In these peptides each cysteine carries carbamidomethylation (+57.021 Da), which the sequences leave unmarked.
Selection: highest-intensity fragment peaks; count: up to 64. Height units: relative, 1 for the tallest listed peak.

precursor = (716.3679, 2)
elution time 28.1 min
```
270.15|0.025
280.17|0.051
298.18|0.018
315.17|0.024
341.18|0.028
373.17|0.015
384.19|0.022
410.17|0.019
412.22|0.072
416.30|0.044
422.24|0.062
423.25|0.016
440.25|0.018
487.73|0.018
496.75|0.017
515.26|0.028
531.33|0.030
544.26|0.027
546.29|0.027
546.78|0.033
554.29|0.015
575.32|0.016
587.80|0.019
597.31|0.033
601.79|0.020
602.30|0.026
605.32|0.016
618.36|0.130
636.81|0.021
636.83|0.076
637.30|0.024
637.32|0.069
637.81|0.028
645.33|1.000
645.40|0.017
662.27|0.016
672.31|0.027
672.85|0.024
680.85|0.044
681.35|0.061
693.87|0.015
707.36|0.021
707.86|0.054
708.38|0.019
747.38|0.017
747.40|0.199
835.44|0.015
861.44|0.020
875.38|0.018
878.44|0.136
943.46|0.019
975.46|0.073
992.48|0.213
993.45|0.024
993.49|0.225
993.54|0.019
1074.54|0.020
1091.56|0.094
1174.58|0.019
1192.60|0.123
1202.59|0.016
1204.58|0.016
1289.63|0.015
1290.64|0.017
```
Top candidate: AAPTVNMESDLKR, near certain
PTMs: none; Elemental formula: C59H102N18O21S; Matched intensity: 75%; Bond coverage: 10 of 12; Cleavage: one end was not made by the enzyme; Order not shown by the fragments: L11-R13
Annotation: 270.15 [internal APT] | 280.17 [internal PTV-H2O] | 298.18 [internal PTV] | 341.18 [b(4)+] | 412.22 [internal PTVN] | 416.30 [y(3)+] | 422.24 [b(5)-H2O+] | 440.25 [b(5)+] | 496.75 [y(8)++] | 531.33 [y(4)+] | 587.80 [y(10)-H2O++] | 618.36 [y(5)+] | 636.81 [y(11)-NH3++] | 645.33 [y(11)++] | 672.31 [internal PTVNME] | 680.85 [y(12)++] | 681.35 [y(12)++ isotope] | 707.36 [prec-H2O++] | 747.40 [y(6)+] | 878.44 [y(7)+] | 975.46 [y(8)-NH3+] | 992.48 [y(8)+] | 993.49 [y(8)+ isotope] | 1091.56 [y(9)+] | 1174.58 [y(10)-H2O+] | 1192.60 [y(10)+]

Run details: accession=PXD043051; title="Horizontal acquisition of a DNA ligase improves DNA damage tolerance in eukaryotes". The sample comes from Adineta vaga. Experimental condition: material: whole animal soluble protein extract. Proteins were proteolysed with trypsin. Which instrument? timsTOF Pro.